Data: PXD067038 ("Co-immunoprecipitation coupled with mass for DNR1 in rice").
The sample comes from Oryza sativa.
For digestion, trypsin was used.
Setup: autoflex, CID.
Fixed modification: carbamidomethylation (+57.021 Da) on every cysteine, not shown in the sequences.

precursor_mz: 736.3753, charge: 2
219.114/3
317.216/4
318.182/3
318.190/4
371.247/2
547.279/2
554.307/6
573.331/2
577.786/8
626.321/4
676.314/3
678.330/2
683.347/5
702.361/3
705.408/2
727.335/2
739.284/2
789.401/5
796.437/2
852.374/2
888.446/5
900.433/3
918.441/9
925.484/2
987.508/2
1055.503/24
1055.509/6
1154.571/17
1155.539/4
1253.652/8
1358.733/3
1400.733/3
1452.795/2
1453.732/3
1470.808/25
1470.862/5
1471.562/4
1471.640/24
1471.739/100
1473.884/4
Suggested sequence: AFVVHELEDDLGK (prob. 0.99)
Molecular formula: C66H102N16O22; Calculated monoisotopic mass: 1470.7355 Da; Precursor mass error: +0.4 ppm; Backbone bonds with an ion: 9 of 12; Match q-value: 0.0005
What each peak is: 1471.739: prec | 1055.503: y9 | 1154.571: y10 | 918.441: y8 | 577.786: y10^2 | 1253.652: y11 | 554.307: b5 | 789.401: y7 | 683.347: b6 | 317.216: y3 | 1155.539: b10 | 900.433: y8-H2O | 318.182: b3 | 219.114: b2 | 1400.733: y12 | 676.314: y6 | 547.279: y5 | 796.437: b7 | 925.484: b8